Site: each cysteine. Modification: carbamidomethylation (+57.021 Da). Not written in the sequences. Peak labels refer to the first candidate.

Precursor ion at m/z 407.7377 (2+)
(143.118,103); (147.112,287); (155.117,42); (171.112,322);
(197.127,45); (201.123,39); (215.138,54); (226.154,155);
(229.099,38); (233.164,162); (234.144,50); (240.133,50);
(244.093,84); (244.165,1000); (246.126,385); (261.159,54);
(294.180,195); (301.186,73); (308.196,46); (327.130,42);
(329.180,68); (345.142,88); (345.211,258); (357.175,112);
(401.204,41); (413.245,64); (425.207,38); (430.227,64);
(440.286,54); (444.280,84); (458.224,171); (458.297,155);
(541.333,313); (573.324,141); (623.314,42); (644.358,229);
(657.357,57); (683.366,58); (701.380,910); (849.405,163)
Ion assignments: [(147.112, "y1 +K"), (244.165, "y2 +P"), (345.211, "y3 +T"), (458.297, "y4 +I"), (573.324, "y5 +D"), (644.358, "y6 +A"), (701.380, "y7 +G"), (171.112, "b2 +LG"), (357.175, "b4 +AD"), (226.154, "y2-H2O"), (440.286, "y4-H2O"), (683.366, "y7-H2O"), (143.118, "a2"), (329.180, "a4"), (197.127, "internal IT-H2O"), (215.138, "internal IT"), (244.093, "internal GAD"), (401.204, "internal ADIT")]
Proposed sequence: LGADITPK [firm]
Modifications: none | Mass error: +1.5 ppm | Explained intensity: 64% | Bond coverage: 7 of 7

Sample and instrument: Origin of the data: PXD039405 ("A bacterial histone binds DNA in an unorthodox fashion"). Conditions of this sample: organism: Bdellovibrio bacteriovorus; material: cells; extract: whole cell extract; method: Q Exactive, HCD, 120 min gradient. Proteins were digested with trypsin. The experiment used HCD for fragmentation.